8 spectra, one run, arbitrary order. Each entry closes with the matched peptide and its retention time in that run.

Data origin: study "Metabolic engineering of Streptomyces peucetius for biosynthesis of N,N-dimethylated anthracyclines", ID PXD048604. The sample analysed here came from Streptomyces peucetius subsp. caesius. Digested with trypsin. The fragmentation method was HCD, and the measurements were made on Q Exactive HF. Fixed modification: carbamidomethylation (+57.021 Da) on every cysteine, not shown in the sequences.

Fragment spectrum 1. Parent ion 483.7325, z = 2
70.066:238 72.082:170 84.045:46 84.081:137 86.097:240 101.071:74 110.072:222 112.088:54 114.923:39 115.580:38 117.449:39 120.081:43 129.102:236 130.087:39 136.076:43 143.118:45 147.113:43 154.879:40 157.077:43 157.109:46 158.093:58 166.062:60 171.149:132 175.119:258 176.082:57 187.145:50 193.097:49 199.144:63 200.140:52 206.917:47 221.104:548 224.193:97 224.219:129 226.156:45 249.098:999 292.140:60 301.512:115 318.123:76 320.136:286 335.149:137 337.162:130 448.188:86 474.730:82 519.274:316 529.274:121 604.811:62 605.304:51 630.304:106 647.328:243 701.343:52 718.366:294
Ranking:
#1 (-17.03)-QHAQALCR (prob. 99%)
Peak annotations:
70.066 238 none
72.082 170 none
84.045 46 a1
84.081 137 none
86.097 240 immonium L/I
101.071 74 immonium Q
110.072 222 immonium H
112.088 54 immonium R-NH3
114.923 39 none
115.580 38 none
117.449 39 none
120.081 43 none
129.102 236 none
130.087 39 none
136.076 43 none
143.118 45 none
147.113 43 none
154.879 40 none
157.077 43 none
157.109 46 y1-H2O
158.093 58 y1-NH3
166.062 60 none
171.149 132 none
175.119 258 y1
176.082 57 none
187.145 50 none
193.097 49 none
199.144 63 none
200.140 52 none
206.917 47 none
221.104 548 a2
224.193 97 none
224.219 129 none
226.156 45 none
249.098 999 b2
292.140 60 a3
301.512 115 none
318.123 76 y2-NH3
320.136 286 b3
335.149 137 y2
337.162 130 HAQ internal
448.188 86 none
474.730 82 prec-H2O++
519.274 316 y4
529.274 121 none
604.811 62 none
605.304 51 none
630.304 106 y5-NH3
647.328 243 y5
701.343 52 y6-NH3
718.366 294 y6
tR = 19.7 min

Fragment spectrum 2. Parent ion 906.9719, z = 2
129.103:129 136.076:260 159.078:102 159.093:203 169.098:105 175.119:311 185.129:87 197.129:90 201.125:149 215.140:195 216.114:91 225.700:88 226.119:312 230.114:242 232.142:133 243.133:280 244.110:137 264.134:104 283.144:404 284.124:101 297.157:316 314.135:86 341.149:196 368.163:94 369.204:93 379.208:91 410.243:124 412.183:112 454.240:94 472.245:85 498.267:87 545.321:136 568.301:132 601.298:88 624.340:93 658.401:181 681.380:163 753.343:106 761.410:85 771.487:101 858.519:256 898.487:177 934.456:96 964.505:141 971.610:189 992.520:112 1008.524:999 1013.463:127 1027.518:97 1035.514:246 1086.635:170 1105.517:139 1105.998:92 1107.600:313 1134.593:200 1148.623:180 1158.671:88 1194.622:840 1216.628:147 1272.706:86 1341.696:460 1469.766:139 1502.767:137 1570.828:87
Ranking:
#1 LETGAFSVTPELAQHGR (prob. 99%)
Peak annotations:
129.103 129 none
136.076 260 none
159.078 102 none
159.093 203 none
169.098 105 none
175.119 311 y1
185.129 87 none
197.129 90 none
201.125 149 none
215.140 195 a2
216.114 91 none
225.700 88 none
226.119 312 none
230.114 242 TGA internal
232.142 133 y2
243.133 280 b2
244.110 137 none
264.134 104 none
283.144 404 none
284.124 101 none
297.157 316 none
314.135 86 none
341.149 196 none
368.163 94 none
369.204 93 y3
379.208 91 none
410.243 124 none
412.183 112 none
454.240 94 y8++
472.245 85 b5
498.267 87 none
545.321 136 none
568.301 132 y5
601.298 88 b6-H2O
624.340 93 none
658.401 181 none
681.380 163 y6
753.343 106 none
761.410 85 none
771.487 101 none
858.519 256 none
898.487 177 none
934.456 96 none
964.505 141 none
971.610 189 none
992.520 112 none
1008.524 999 y9
1013.463 127 none
1027.518 97 none
1035.514 246 none
1086.635 170 none
1105.517 139 none
1105.998 92 none
1107.600 313 y10
1134.593 200 none
1148.623 180 none
1158.671 88 none
1194.622 840 y11
1216.628 147 none
1272.706 86 none
1341.696 460 y12
1469.766 139 y14
1502.767 137 none
1570.828 87 y15
tR = 42.6 min

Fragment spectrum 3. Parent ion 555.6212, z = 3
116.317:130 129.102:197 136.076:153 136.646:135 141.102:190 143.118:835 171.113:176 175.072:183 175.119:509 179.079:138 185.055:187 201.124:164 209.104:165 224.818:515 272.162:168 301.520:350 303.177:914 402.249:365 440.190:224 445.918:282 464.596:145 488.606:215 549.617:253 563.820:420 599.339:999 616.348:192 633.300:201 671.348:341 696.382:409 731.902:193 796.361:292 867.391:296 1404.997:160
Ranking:
#1 DSAGHATVVRPGDVQR (prob. 99%)
Peak annotations:
116.317 130 none
129.102 197 none
136.076 153 none
136.646 135 none
141.102 190 none
143.118 835 none
171.113 176 none
175.072 183 a2
175.119 509 y1
179.079 138 none
185.055 187 b2-H2O
201.124 164 TV internal
209.104 165 HA internal
224.818 515 none
272.162 168 ATV internal
301.520 350 none
303.177 914 y2
402.249 365 y3
440.190 224 none
445.918 282 none
464.596 145 none
488.606 215 none
549.617 253 prec-H2O+++
563.820 420 y10++
599.339 999 y11++
616.348 192 none
633.300 201 none
671.348 341 y6
696.382 409 y13++
731.902 193 y14++
796.361 292 none
867.391 296 none
1404.997 160 none
tR = 21.6 min

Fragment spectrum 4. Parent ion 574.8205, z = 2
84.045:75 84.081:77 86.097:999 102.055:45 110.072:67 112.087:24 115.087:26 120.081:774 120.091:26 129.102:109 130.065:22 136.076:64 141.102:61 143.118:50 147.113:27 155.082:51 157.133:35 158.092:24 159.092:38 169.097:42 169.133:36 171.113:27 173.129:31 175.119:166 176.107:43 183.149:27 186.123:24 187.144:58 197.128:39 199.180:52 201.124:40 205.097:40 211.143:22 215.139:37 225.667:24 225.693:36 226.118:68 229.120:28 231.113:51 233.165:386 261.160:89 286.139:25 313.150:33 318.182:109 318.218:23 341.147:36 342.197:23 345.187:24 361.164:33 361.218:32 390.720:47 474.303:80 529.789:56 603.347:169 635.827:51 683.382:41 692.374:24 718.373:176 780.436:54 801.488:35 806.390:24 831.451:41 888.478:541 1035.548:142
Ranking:
#1 IFGLDELSVR (prob. 99%)
Peak annotations:
84.045 75 immonium E-H2O
84.081 77 none
86.097 999 immonium L/I
102.055 45 immonium E
110.072 67 none
112.087 24 immonium R-NH3
115.087 26 none
120.081 774 immonium F
120.091 26 none
129.102 109 none
130.065 22 none
136.076 64 none
141.102 61 none
143.118 50 GL-CO internal
147.113 27 none
155.082 51 none
157.133 35 none
158.092 24 y1-NH3
159.092 38 none
169.097 42 none
169.133 36 none
171.113 27 GL internal
173.129 31 LS-CO internal
175.119 166 y1
176.107 43 none
183.149 27 none
186.123 24 none
187.144 58 none
197.128 39 none
199.180 52 none
201.124 40 LS internal
205.097 40 FG internal
211.143 22 none
215.139 37 none
225.667 24 none
225.693 36 none
226.118 68 none
229.120 28 LD internal
231.113 51 none
233.165 386 a2
261.160 89 b2
286.139 25 GLD internal
313.150 33 none
318.182 109 b3
318.218 23 none
341.147 36 none
342.197 23 none
345.187 24 none
361.164 33 none
361.218 32 y3
390.720 47 none
474.303 80 y4
529.789 56 none
603.347 169 y5
635.827 51 none
683.382 41 none
692.374 24 none
718.373 176 y6
780.436 54 none
801.488 35 none
806.390 24 none
831.451 41 y7
888.478 541 y8
1035.548 142 y9
tR = 58.3 min

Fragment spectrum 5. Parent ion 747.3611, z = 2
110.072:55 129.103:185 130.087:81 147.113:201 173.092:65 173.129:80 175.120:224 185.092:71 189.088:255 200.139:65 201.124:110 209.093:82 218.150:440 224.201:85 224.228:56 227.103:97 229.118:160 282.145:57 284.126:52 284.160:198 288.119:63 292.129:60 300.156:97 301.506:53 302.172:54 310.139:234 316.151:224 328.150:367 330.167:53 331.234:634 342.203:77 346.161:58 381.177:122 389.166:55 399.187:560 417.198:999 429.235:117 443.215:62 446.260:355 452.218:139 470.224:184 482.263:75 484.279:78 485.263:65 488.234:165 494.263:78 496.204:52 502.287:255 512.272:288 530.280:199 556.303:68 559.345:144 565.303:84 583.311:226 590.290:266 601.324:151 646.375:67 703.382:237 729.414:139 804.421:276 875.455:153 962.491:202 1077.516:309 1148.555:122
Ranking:
#1 (+42.01)-TTTADSATITAQDR (prob. 99%)
Peak annotations:
110.072 55 none
129.103 185 none
130.087 81 none
147.113 201 none
173.092 65 none
173.129 80 none
175.120 224 y1
185.092 71 none
189.088 255 none
200.139 65 none
201.124 110 none
209.093 82 none
218.150 440 none
224.201 85 none
224.228 56 none
227.103 97 b2-H2O
229.118 160 none
282.145 57 none
284.126 52 none
284.160 198 none
288.119 63 TAD internal
292.129 60 none
300.156 97 none
301.506 53 none
302.172 54 none
310.139 234 none
316.151 224 none
328.150 367 b3-H2O
330.167 53 none
331.234 634 none
342.203 77 none
346.161 58 b3
381.177 122 none
389.166 55 TTAD internal
399.187 560 b4-H2O
417.198 999 b4
429.235 117 none
443.215 62 none
446.260 355 none
452.218 139 none
470.224 184 none
482.263 75 none
484.279 78 none
485.263 65 none
488.234 165 none
494.263 78 none
496.204 52 none
502.287 255 none
512.272 288 none
530.280 199 none
556.303 68 none
559.345 144 none
565.303 84 none
583.311 226 none
590.290 266 y5
601.324 151 none
646.375 67 none
703.382 237 none
729.414 139 none
804.421 276 y7
875.455 153 y8
962.491 202 y9
1077.516 309 y10
1148.555 122 y11
tR = 28.7 min

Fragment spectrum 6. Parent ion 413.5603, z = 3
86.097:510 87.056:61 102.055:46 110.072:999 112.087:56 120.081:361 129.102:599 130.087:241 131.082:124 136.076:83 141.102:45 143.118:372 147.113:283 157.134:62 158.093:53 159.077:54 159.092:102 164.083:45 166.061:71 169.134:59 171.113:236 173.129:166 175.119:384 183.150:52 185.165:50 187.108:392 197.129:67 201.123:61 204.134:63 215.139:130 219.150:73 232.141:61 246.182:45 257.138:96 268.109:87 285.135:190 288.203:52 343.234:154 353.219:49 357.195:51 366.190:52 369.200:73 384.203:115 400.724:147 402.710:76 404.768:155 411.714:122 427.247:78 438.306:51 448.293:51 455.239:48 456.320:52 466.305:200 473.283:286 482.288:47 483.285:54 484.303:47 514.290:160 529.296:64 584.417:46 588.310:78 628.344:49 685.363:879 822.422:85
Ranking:
#1 VAVFHPDAQVR (prob. 99%)
Peak annotations:
86.097 510 none
87.056 61 none
102.055 46 none
110.072 999 immonium H
112.087 56 immonium R-NH3
120.081 361 immonium F
129.102 599 none
130.087 241 none
131.082 124 none
136.076 83 none
141.102 45 none
143.118 372 a2
147.113 283 none
157.134 62 none
158.093 53 y1-NH3
159.077 54 none
159.092 102 none
164.083 45 none
166.061 71 none
169.134 59 none
171.113 236 b2
173.129 166 none
175.119 384 y1
183.150 52 none
185.165 50 none
187.108 392 none
197.129 67 none
201.123 61 none
204.134 63 none
215.139 130 none
219.150 73 none
232.141 61 none
246.182 45 none
257.138 96 FH-CO internal
268.109 87 none
285.135 190 FH internal
288.203 52 none
343.234 154 none
353.219 49 none
357.195 51 none
366.190 52 none
369.200 73 none
384.203 115 VFH internal
400.724 147 none
402.710 76 y7-H2O++
404.768 155 none
411.714 122 y7++
427.247 78 none
438.306 51 none
448.293 51 none
455.239 48 AVFH internal
456.320 52 none
466.305 200 none
473.283 286 y4
482.288 47 none
483.285 54 none
484.303 47 none
514.290 160 none
529.296 64 none
584.417 46 none
588.310 78 y5
628.344 49 none
685.363 879 y6
822.422 85 y7
tR = 30.6 min

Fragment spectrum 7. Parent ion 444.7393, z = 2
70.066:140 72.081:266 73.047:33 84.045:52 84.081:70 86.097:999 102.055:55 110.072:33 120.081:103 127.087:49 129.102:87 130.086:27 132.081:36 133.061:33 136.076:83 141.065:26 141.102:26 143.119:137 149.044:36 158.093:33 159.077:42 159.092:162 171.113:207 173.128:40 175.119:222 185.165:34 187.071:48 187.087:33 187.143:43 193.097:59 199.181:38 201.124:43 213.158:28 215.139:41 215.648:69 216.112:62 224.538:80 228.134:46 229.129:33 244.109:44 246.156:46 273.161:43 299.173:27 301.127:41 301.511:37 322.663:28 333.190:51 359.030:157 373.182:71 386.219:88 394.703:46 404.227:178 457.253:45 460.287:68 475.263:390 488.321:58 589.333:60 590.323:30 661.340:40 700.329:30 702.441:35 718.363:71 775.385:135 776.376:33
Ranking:
#1 LGGWAASAR (prob. 99%)
Peak annotations:
70.066 140 none
72.081 266 none
73.047 33 none
84.045 52 none
84.081 70 none
86.097 999 immonium L/I
102.055 55 none
110.072 33 none
120.081 103 none
127.087 49 none
129.102 87 none
130.086 27 none
132.081 36 none
133.061 33 none
136.076 83 none
141.065 26 AS-H2O internal
141.102 26 none
143.119 137 a2
149.044 36 none
158.093 33 y1-NH3
159.077 42 AS internal
159.092 162 immonium W
171.113 207 b2
173.128 40 none
175.119 222 y1
185.165 34 none
187.071 48 none
187.087 33 none
187.143 43 none
193.097 59 none
199.181 38 none
201.124 43 none
213.158 28 none
215.139 41 none
215.648 69 none
216.112 62 GW-CO internal
224.538 80 none
228.134 46 b3
229.129 33 y2-NH3
244.109 44 GW internal
246.156 46 y2
273.161 43 none
299.173 27 none
301.127 41 GGW internal
301.511 37 none
322.663 28 y6-NH3++
333.190 51 y3
359.030 157 none
373.182 71 none
386.219 88 y4-H2O
394.703 46 none
404.227 178 y4
457.253 45 y5-H2O
460.287 68 none
475.263 390 y5
488.321 58 none
589.333 60 none
590.323 30 none
661.340 40 y6
700.329 30 none
702.441 35 none
718.363 71 y7
775.385 135 y8
776.376 33 none
tR = 30.0 min

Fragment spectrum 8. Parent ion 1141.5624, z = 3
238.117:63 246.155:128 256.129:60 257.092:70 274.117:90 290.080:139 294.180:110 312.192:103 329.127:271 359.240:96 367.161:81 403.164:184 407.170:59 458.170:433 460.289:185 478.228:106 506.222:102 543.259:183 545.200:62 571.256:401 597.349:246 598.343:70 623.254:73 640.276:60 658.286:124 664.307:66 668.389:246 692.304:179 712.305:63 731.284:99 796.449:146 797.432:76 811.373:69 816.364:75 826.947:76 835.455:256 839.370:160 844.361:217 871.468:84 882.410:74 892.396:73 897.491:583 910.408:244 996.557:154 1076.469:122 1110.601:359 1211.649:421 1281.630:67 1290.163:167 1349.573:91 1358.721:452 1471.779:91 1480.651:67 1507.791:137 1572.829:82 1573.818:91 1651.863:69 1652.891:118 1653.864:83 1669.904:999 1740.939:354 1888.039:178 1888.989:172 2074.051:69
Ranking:
#1 WSPACELPTSGYWFAPTLFTNVTQAHTIAR (prob. 99%)
Peak annotations:
238.117 63 SPA-H2O internal
246.155 128 y2
256.129 60 SPA internal
257.092 70 none
274.117 90 b2
290.080 139 CE internal
294.180 110 LPT-H2O internal
312.192 103 LPT internal
329.127 271 PAC internal
359.240 96 y3
367.161 81 none
403.164 184 CEL internal
407.170 59 GYW internal
458.170 433 PACE internal
460.289 185 y4
478.228 106 none
506.222 102 PTSGY internal
543.259 183 none
545.200 62 none
571.256 401 PACEL internal
597.349 246 y5
598.343 70 none
623.254 73 none
640.276 60 none
658.286 124 none
664.307 66 none
668.389 246 y6
692.304 179 PTSGYW internal
712.305 63 none
731.284 99 b6
796.449 146 y7
797.432 76 none
811.373 69 none
816.364 75 none
826.947 76 y15-NH3++
835.455 256 y15++
839.370 160 none
844.361 217 b7
871.468 84 none
882.410 74 none
892.396 73 none
897.491 583 y8
910.408 244 none
996.557 154 y9
1076.469 122 none
1110.601 359 y10
1211.649 421 y11
1281.630 67 y23-NH3++
1290.163 167 y23++
1349.573 91 b12
1358.721 452 y12
1471.779 91 y13
1480.651 67 none
1507.791 137 none
1572.829 82 y14
1573.818 91 none
1651.863 69 y15-H2O
1652.891 118 y15-NH3
1653.864 83 none
1669.904 999 y15
1740.939 354 y16
1888.039 178 y17
1888.989 172 none
2074.051 69 y18
tR = 66.4 min